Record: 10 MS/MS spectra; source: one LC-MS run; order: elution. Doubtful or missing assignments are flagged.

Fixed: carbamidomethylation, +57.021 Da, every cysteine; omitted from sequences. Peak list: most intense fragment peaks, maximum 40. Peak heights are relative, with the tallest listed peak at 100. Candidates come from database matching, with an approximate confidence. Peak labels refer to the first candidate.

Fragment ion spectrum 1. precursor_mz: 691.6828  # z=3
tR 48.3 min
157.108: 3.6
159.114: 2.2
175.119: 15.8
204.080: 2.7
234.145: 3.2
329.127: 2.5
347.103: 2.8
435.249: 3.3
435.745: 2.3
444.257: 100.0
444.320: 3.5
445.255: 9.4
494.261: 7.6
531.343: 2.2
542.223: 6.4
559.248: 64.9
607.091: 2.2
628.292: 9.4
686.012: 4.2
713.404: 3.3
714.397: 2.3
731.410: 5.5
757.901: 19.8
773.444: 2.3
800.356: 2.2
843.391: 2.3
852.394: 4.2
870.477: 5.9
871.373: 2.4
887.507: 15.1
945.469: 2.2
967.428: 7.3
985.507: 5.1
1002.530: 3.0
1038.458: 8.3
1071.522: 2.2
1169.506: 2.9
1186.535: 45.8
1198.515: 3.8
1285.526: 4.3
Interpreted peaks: 444.257 y8++ | 559.248 b5+ | 1186.535 b12+ | 757.901 y15++ | 175.119 y1+ | 887.507 y8+ | 542.223 b5-NH3+ | 870.477 y8-NH3+ | 985.507 y9-NH3+ | 686.012 precursor-NH3+++ | 157.108 y1-H2O+ | 435.249 y8-H2O++ | 1002.530 y9+ | 1169.506 b12-NH3+ | 435.745 y8-NH3++ | 800.356 b8+ | 531.343 y4+
Best candidate: REASDPGSATVDPSTATVRR
Posterior probability: 90%

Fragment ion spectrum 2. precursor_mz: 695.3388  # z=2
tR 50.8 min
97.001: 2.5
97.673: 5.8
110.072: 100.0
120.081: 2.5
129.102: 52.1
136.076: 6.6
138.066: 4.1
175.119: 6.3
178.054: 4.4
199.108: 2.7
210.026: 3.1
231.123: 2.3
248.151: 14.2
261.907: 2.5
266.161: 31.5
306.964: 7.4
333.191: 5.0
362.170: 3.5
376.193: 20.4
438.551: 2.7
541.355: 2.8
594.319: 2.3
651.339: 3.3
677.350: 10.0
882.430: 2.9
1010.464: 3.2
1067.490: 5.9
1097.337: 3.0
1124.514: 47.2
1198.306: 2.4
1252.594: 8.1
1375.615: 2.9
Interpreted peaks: 110.072 imm. H | 1124.514 y12+ | 266.161 b2+ | 376.193 y4+ | 248.151 b2-H2O+ | 175.119 y1+ | 1067.490 y11+ | 1010.464 y10+ | 120.081 imm. F
Best candidate: HKGGGALFMDGGSR
Posterior probability: 99%

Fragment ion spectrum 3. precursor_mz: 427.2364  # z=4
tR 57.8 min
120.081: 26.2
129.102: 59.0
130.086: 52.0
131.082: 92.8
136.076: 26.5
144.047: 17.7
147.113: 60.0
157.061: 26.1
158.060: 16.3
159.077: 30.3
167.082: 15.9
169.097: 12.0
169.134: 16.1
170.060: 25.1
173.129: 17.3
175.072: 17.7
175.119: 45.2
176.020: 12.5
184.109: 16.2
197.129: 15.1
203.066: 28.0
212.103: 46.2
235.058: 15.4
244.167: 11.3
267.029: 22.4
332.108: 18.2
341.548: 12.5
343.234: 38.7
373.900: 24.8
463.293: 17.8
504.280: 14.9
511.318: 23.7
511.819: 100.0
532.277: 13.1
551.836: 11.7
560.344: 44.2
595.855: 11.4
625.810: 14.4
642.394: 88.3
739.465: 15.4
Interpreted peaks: 147.113 y1+ | 129.102 y1-H2O+ | 130.086 y1-NH3+ | 343.234 y3+ | 173.129 a2+ | 595.855 y11++
Best candidate: LSDEALHRPSTGVPVK
Posterior probability: 60%
Competing matches: something else [40%]

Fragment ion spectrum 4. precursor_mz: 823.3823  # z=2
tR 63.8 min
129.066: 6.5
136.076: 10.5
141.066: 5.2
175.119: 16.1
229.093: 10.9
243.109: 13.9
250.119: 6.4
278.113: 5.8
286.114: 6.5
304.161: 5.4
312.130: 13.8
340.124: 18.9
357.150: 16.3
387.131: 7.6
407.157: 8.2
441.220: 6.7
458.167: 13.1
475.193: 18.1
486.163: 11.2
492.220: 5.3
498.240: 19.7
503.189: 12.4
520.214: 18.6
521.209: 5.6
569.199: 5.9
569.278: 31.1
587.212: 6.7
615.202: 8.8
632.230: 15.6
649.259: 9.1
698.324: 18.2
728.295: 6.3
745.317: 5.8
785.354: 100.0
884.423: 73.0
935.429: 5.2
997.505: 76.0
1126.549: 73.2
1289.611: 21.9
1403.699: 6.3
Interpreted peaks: 785.354 y7+ | 997.505 y9+ | 1126.549 y10+ | 884.423 y8+ | 569.278 y5+ | 1289.611 y11+ | 498.240 y4+ | 340.124 b4-NH3+ | 520.214 b5+ | 698.324 y6+ | 357.150 b4+ | 175.119 y1+ | 632.230 b6-NH3+ | 243.109 b3+ | 503.189 b5-NH3+ | 229.093 internal NN | 136.076 imm. Y | 649.259 b6+ | 407.157 internal NYE | 441.220 y3+ | 286.114 internal GNN | 129.066 b2+ | 250.119 internal NY-CO | 278.113 internal NY | 745.317 b7-NH3+ | 304.161 y2+ | 492.220 a5+
Best candidate: AGNNYELVSEAGHER
Posterior probability: 99%

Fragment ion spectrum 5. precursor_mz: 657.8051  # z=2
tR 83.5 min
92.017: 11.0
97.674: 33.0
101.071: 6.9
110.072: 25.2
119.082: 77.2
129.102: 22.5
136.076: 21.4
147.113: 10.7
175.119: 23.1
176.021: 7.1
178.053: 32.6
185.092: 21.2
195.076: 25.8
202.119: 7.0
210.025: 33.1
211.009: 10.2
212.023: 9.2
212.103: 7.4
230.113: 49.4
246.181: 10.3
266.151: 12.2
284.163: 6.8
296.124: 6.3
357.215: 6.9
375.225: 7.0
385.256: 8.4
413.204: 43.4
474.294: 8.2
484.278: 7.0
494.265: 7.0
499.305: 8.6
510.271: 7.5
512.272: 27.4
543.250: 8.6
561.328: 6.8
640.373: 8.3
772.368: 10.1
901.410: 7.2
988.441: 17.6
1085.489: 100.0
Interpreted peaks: 1085.489 y9+ | 230.113 b2+ | 175.119 y1+ | 988.441 y8+ | 772.368 y6+ | 543.250 b5+ | 510.271 y4+ | 212.103 b2-H2O+ | 901.410 y7+ | 202.119 a2+ | 101.071 imm. Q
Best candidate: TQPSEDFTFSR
Posterior probability: 99%

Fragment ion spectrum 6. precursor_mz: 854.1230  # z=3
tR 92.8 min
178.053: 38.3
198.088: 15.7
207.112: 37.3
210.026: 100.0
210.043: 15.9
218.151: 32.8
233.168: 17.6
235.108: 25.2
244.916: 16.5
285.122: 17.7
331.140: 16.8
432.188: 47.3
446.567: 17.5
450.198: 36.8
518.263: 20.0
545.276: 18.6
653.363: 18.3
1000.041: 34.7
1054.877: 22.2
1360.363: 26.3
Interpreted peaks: 432.188 b4-H2O+ | 207.112 a2+ | 450.198 b4+ | 218.151 y2+ | 235.108 b2+ | 545.276 b5-H2O+ | 331.140 b3-H2O+
Best candidate: FSNTIFINDPKRHQTLSETLAK
Posterior probability: 60%
Competing matches: something else [40%]

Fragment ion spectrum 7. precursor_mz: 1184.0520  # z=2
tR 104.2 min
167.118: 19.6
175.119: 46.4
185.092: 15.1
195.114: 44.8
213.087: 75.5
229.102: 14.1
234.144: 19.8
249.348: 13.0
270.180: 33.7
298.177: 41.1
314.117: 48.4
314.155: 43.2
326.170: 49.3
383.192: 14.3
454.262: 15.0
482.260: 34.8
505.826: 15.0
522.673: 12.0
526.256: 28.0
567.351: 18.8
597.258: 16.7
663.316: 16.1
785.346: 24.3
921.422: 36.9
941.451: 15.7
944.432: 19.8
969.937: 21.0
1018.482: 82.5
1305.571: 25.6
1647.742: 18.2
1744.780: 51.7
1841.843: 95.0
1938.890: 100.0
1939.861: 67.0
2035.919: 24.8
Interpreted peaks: 1938.890 y20+ | 1841.843 y19+ | 1018.482 y21++ | 1744.780 y18+ | 175.119 y1+ | 195.114 internal PP | 314.155 b3-H2O+ | 921.422 y19++ | 1305.571 y13+ | 2035.919 y21+ | 785.346 y7+ | 969.937 y20++ | 167.118 internal PP-CO | 1647.742 y17+ | 597.258 y5+ | 941.451 y9+ | 229.102 internal MP
Best candidate: VTMPPPPGGEVGGSYGVSTGYSDR
Posterior probability: 90%

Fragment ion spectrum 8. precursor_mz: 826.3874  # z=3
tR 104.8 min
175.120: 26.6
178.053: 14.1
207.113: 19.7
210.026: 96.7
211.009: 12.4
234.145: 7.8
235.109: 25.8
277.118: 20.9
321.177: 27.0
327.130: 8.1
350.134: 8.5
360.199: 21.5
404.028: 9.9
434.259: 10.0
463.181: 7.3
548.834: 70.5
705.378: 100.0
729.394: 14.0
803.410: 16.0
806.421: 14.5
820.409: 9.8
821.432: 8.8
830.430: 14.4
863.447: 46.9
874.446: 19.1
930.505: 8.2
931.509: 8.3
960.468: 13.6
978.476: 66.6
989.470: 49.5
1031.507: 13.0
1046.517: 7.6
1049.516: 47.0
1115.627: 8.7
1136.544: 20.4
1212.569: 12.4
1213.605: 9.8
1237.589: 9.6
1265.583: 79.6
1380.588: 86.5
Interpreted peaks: 705.378 y7+ | 1265.583 b11+ | 978.476 y10+ | 989.470 b9+ | 1049.516 y11+ | 863.447 y9+ | 321.177 y3+ | 235.109 internal YA | 277.118 internal FE | 1136.544 b10+ | 207.113 internal YA-CO | 874.446 b8+ | 803.410 b7+ | 806.421 y8+ | 960.468 y10-H2O+ | 1031.507 y11-H2O+ | 1212.569 y12+ | 434.259 y4+ | 1237.589 a11+ | 350.134 internal YAD | 234.145 y2+ | 463.181 internal ADFE
Best candidate: YGPSREIADFEYADGTPSSISSK
Posterior probability: 99%

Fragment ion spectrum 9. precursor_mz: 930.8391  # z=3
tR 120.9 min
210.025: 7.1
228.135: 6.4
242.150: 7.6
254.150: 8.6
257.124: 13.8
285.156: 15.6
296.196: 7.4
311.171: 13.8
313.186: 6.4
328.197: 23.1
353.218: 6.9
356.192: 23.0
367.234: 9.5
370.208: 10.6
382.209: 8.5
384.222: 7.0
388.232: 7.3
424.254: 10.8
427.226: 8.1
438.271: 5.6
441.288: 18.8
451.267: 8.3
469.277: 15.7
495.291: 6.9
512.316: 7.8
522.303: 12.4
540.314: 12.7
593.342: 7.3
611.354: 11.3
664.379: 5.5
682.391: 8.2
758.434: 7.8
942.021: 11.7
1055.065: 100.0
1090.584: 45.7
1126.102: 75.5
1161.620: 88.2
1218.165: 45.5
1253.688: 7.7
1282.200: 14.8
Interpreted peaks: 1055.065 y19++ | 1161.620 y22++ | 1126.102 y21++ | 1090.584 y20++ | 1218.165 y23++ | 328.197 a5+ | 356.192 b5+ | 469.277 b6+ | 285.156 b4+ | 1282.200 y25++ | 311.171 internal AAAP | 257.124 internal QQ | 540.314 b7+ | 522.303 b7-H2O+ | 942.021 y17++ | 611.354 b8+ | 451.267 b6-H2O+ | 682.391 b9+ | 758.434 y6-NH3+ | 512.316 a7+ | 1253.688 y24++ | 242.150 internal GAL | 593.342 b8-H2O+ | 388.232 y6++ | 313.186 internal GALA | 228.135 b3+ | 664.379 b9-H2O+
Best candidate: AGVGALAAAPEAGQQQPSNALLPYALRR
Posterior probability: 90%

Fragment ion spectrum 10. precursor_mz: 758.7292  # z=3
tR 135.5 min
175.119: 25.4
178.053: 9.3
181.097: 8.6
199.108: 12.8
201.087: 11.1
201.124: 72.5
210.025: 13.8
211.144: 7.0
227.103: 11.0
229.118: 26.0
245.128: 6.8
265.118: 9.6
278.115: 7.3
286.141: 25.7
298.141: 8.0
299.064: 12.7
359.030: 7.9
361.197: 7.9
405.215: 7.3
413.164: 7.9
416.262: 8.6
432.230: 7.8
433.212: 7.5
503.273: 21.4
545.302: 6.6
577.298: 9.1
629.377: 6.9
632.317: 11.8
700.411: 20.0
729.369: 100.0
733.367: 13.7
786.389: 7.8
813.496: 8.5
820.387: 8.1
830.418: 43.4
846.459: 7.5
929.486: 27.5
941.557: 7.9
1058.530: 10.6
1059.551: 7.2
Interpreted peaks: 175.119 y1+ | 700.411 y7+ | 265.118 a2+ | 416.262 y4+ | 813.496 y8+ | 941.557 y9+ | 629.377 y6+
Best candidate: EYSATTPLAQAEAQIANVGLAR
Posterior probability: 90%
Probable co-eluting peptide: DIGFYNAGDNFEVTPEAAWR [z=3] - 229.118 b2+ | 286.141 b3+ | 361.197 y2+ | 433.212 b4+ | 503.273 y4+ | 632.317 y5+ | 729.369 y6+ | 830.418 y7+ | 929.486 y8+ | 1058.530 y9+

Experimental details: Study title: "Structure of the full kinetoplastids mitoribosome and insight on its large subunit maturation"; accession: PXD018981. Organisms in this study: Leishmania tarentolae and Trypanosoma cruzi cruzi. The digestion used trypsin. Instrument: Q Exactive; fragmentation: HCD.